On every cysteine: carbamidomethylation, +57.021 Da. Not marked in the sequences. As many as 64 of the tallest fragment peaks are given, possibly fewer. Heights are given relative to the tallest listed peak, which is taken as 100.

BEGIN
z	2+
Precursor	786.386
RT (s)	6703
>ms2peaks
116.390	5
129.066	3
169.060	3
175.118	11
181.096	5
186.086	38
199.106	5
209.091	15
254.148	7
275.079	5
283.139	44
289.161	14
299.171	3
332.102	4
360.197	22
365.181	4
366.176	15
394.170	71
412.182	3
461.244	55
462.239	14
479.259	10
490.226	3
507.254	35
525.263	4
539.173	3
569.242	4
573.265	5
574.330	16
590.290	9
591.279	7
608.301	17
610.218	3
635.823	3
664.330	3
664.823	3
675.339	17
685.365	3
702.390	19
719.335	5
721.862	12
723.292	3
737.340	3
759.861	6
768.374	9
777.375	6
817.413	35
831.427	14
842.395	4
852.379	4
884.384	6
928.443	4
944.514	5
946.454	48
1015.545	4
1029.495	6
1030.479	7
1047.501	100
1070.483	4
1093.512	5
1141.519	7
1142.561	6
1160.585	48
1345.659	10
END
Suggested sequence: EPGQLTEDQITANR, probability 99%
Modifications: none
Elemental formula: C64H106N20O26
Share of listed intensity explained: 77%
Backbone bonds with an ion: 12 of 13
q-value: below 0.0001
Peak labels: y9 1047.50; b4-H2O 394.17; y4 461.24; y8 946.45; y10 1160.59; int PGQ 283.14; int GQ 186.09; b5-H2O 507.25; y7 817.41; y3 360.20; y6 702.39; b6-H2O 608.30; y5 574.33; b2-H2O 209.09; y2 289.16; y13^2+ 721.86; y1 175.12; y12 1345.66; y9-NH3 1030.48; y9-H2O 1029.50; prec-H2O^2+ 777.38; b10-H2O 1093.51; a2 199.11; b5 525.26; y8-H2O 928.44; b4 412.18; y12-H2O^2+ 664.33; b7-H2O 737.34; int GQL 299.17; y6-NH3 685.37; y11-H2O^2+ 635.82; y12-NH3^2+ 664.82

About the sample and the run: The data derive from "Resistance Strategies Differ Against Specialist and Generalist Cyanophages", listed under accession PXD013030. Experimental condition: organism: Synechococcus; treatment: cyanophage infection. Proteolysis: trypsin. Acquisition details: instrument Q Exactive, fragmentation HCD.